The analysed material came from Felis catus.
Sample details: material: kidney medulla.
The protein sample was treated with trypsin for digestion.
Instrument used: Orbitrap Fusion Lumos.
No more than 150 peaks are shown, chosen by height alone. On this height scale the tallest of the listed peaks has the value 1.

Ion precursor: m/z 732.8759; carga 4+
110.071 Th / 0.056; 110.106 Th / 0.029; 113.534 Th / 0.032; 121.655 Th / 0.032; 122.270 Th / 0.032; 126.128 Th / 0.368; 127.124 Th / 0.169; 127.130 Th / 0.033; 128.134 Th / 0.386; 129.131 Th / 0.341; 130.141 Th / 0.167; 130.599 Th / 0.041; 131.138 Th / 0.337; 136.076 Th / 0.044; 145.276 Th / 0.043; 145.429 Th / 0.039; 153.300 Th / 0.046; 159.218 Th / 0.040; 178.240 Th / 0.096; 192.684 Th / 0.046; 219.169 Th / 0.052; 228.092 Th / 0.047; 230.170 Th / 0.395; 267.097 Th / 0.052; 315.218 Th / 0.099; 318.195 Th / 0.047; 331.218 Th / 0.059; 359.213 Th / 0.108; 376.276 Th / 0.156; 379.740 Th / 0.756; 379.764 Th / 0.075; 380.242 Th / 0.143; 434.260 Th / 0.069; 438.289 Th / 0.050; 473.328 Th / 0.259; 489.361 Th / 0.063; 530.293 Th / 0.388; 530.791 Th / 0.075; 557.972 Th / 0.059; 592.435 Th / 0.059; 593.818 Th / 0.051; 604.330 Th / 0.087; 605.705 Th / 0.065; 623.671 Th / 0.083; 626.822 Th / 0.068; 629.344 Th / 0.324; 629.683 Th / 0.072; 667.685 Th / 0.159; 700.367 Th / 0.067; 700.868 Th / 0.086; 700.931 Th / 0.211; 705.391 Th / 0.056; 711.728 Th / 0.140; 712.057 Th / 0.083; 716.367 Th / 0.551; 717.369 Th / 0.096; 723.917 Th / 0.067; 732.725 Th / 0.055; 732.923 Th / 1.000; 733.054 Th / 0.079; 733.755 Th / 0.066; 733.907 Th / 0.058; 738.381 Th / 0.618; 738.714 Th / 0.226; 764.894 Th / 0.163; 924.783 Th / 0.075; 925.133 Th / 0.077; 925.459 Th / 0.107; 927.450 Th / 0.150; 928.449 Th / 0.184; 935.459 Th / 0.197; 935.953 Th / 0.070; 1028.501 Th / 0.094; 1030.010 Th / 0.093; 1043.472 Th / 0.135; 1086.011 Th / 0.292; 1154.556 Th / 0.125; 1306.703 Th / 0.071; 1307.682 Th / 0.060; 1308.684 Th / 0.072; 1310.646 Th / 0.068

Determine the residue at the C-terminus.
Lysine, symbol K.

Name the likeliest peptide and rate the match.
[TMT6plex]-EIEDPDDQK[TMT6plex]PEDWDERPK[TMT6plex]
Estimated confidence: 99%

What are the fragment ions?
y4^2: 379.740
y14^3: 738.381
b4: 716.367
whole tag: 230.170
y6^2: 530.293
reporter: 128.134
reporter: 126.128
reporter: 129.131
reporter: 131.138
y11^3: 629.344
b14^2: 1086.011
y2: 473.328
y14^3 M+1: 738.714
b12^2: 935.459
b6: 928.449
reporter: 127.124
reporter: 130.141
b9^2: 764.894
y12^3: 667.685
y1: 376.276
y4^2 M+1: 380.242
b7: 1043.472
b1: 359.213
y3^2: 315.218
b4 M+1: 717.369
b13^2: 1028.501
y6^2 M+1: 530.791
y11^3 M+1: 629.683
b12^2 M+1: 935.953
a1: 331.218
reporter: 127.130